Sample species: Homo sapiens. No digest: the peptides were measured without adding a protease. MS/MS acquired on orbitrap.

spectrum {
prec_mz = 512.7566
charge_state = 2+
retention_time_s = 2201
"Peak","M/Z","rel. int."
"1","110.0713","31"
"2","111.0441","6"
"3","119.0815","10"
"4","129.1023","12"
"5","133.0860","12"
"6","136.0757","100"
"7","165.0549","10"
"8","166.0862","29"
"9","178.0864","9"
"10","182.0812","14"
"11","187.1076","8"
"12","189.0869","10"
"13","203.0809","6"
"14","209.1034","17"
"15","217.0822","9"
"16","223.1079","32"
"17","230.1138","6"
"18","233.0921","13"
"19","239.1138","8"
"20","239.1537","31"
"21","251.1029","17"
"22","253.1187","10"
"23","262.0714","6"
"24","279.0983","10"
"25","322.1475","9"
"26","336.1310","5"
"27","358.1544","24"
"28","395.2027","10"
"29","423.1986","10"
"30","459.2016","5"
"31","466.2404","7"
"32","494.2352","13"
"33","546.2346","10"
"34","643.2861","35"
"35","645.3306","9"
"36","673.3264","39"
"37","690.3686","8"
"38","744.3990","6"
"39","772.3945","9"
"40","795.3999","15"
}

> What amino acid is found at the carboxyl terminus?
Phenylalanine (F)

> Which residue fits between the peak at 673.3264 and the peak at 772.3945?
Here the gap is 99.0681, a match for valine (V) with its residue mass of 99.0684.

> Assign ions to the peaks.
166.0862 is y1, 253.1187 is y2, 795.3999 is y7, 230.1138 is b2, 673.3264 is b6, 772.3945 is b7, 645.3306 is a6, 744.3990 is a7

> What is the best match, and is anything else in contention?
TQGRTEVSF - confident, 98%
Probably co-isolated: YSMPSTHAM, 2+, precursor 512.72. Ions: 251.1029 is b2, 358.1544 is y3, 459.2016 is y4, 546.2346 is y5, 643.2861 is y6